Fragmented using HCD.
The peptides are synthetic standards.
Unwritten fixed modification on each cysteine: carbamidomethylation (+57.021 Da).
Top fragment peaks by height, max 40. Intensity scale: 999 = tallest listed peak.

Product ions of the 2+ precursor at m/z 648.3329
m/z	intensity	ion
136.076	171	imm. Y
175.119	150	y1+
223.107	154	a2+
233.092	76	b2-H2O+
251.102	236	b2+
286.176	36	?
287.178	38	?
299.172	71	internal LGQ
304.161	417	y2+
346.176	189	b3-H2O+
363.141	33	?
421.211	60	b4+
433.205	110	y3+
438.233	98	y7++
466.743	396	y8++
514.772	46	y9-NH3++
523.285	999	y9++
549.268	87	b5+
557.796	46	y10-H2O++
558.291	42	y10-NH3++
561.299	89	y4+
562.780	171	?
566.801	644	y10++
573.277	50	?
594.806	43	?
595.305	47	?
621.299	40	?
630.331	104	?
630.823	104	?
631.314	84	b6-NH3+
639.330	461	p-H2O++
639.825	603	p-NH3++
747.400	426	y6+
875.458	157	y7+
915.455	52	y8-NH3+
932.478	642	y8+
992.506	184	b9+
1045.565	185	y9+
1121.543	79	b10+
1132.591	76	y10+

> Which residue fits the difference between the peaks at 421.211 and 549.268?
Observed difference: 128.057. Matching residue: glutamine (Q). Residue mass: 128.059.

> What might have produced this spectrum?
* YSLGQVSKEER [near certain]